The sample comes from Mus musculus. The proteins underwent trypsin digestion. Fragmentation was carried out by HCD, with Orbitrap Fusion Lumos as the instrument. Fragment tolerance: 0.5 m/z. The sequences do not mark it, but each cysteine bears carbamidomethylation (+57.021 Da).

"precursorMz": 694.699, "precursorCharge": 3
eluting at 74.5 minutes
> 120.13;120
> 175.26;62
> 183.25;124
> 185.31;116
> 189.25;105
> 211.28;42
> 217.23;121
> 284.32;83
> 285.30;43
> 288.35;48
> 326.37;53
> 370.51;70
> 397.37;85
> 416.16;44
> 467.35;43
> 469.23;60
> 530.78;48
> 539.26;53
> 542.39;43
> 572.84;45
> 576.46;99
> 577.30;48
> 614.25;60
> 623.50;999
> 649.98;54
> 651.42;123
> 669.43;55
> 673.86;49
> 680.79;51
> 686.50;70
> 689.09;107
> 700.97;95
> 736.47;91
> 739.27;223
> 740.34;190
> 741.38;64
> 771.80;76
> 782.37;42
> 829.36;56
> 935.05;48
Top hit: IAVIGQSLFGQEVYCQLR with an M+1 precursor
Reliability: fairly confident, 85%
Runners-up: none
Mods: only the fixed ones
Monoisotopic mass: 2080.0775 Da
Bond coverage: 8 of 17
Protein: Cytosolic 10-formyltetrahydrofolate dehydrogenase (Aldh1l1, Q8R0Y6)
Protein's organism: Mus musculus
Observed mass: 2081.075 Da (M+1 peak)
Peaks accounted for:
739.27	y5
651.42	b7-H2O
120.13	imm. F
185.31	b2
576.46	y4
397.37	b4
284.32	b3
370.51	y5²⁺
175.26	y1
669.43	b7
288.35	y2
577.30	y4+i